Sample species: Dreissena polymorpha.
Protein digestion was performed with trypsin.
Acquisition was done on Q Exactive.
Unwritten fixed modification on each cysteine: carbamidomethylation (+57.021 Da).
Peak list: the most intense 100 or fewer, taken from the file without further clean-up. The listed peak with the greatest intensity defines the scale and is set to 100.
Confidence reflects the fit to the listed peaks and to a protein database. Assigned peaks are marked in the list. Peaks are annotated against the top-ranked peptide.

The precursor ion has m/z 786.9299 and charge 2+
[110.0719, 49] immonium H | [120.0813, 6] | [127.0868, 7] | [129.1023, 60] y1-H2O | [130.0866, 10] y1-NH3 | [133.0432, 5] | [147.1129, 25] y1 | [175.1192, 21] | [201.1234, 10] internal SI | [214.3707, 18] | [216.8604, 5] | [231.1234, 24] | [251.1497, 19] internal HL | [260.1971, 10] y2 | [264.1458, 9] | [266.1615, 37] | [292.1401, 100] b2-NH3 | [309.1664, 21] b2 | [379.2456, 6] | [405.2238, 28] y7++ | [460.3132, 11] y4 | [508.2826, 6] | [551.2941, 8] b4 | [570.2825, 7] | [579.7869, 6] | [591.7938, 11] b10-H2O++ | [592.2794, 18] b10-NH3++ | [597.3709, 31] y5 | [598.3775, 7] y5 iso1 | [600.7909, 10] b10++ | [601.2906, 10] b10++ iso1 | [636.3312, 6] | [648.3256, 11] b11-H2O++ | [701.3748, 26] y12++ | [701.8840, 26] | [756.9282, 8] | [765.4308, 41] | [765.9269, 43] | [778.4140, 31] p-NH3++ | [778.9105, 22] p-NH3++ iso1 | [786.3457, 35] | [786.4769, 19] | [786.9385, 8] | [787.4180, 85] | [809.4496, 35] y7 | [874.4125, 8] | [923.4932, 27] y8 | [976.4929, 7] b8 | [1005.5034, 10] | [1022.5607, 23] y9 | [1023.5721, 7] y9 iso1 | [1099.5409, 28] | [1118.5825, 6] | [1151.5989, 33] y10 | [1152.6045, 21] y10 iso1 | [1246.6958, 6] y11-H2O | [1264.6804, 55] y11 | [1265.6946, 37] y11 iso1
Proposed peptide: K(+43.01)HLEVNPDHSIIK - 90%
Modifications: carbamylation on K1
Elemental formula: C69H113N21O21
Monoisotopic mass: 1571.8420 Da
Mass error: +2.1 ppm
Bonds covered: 11 of 12
Organism: Dreissena polymorpha
Order not fixed by the main ion series: P7-D8